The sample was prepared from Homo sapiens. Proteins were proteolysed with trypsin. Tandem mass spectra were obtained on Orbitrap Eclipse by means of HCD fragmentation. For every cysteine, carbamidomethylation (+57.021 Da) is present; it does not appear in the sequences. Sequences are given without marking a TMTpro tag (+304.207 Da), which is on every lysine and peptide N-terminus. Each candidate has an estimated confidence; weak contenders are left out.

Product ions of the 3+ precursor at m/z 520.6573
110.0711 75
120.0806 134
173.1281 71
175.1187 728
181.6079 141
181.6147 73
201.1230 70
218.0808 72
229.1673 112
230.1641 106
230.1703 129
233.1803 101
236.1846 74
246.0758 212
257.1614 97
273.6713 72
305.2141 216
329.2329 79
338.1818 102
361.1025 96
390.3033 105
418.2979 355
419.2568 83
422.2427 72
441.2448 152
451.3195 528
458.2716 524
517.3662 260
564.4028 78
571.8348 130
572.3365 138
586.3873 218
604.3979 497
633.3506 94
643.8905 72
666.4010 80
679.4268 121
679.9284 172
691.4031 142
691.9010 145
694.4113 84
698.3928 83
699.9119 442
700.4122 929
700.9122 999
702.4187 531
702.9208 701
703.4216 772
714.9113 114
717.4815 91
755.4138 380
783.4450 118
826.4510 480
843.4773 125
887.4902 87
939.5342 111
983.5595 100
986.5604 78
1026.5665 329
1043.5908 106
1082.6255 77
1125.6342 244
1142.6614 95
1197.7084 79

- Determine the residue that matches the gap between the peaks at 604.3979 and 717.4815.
  Taking the difference yields 113.0836, in agreement with leucine or isoleucine (L/I), residue mass 113.0841.

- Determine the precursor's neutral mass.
  Result 1558.950 Da; calc: (m/z − 1.00728) × 3.

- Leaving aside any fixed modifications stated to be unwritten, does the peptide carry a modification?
  The answer is no.

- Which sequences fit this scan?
  - LVSIAGTRPSVR (99%)

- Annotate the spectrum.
  y1 175.12, y2-NH3 257.16, tag ion 305.21, a1 390.30, b1 418.30, y8^2+ 422.24, y4-NH3 441.24, y4 458.27, b2 517.37, y11^2+ 571.83, y11^2+ isotope 572.34, b3-H2O 586.39, b3 604.40, b10^2+ 643.89, y6-NH3 698.39, b4 717.48, y7-NH3 755.41, y8-NH3 826.45, y8 843.48, y9-NH3 939.53, y10-NH3 1026.57, y10 1043.59, y11-NH3 1125.63, y11 1142.66

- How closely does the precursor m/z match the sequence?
  Theoretical m/z 520.6566; mass error +1.3 ppm.

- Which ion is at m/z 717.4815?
  m/z 717.4815 corresponds to b4, i.e. the first 4 residues (LVSI), charge 1+.

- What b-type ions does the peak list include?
  b1, b2, b3, b4 and b10.

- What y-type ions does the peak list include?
  y1, y4, y8, y10 and y11.